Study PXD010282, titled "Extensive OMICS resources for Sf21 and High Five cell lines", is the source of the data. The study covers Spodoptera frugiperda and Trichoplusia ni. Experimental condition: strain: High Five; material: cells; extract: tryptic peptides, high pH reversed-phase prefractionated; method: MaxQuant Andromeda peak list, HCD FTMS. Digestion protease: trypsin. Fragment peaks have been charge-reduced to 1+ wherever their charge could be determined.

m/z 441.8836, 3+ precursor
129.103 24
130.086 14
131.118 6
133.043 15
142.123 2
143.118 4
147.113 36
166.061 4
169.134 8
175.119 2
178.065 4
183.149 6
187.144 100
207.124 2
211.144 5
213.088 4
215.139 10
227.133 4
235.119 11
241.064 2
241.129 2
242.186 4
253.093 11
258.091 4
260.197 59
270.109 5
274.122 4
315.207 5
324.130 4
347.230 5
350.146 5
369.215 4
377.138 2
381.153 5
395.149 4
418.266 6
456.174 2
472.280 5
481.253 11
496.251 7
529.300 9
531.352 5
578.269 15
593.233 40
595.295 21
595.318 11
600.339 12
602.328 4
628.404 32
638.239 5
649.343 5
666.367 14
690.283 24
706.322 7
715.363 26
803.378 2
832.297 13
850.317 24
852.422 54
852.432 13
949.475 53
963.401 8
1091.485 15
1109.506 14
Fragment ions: 147.113 y1 +K | 260.197 y2 +I | 472.280 y4 +PD | 529.300 y5 +G | 600.339 y6 +A | 715.363 y7 +D | 852.422 y8 +H | 949.475 y9 +P | 1109.506 y10 +C[+57.0215] | 215.139 b2 +TL | 129.103 y1-H2O | 130.086 y1-NH3 | 242.186 y2-H2O | 1091.485 y10-H2O | 187.144 a2 | 207.124 PH-CO internal | 213.088 PD internal | 235.119 PH internal | 253.093 HD internal | 258.091 C[+57.0215]P internal | 270.109 GPD internal | 274.122 LC[+57.0215] internal | 324.130 HDA internal | 350.146 PHD internal | 381.153 HDAG internal | 395.149 C[+57.0215]PH internal | 133.043 C(cam) immonium
Hits:
* TLC[+57.0215]PHDAGPDIK [0.99]
Formula: C56H90N16O19S; Error: +0.1 ppm; Cleavages seen: 9 of 11; Observed mass: 1322.629 Da; Order taken from the database: T1-L2, P9-D10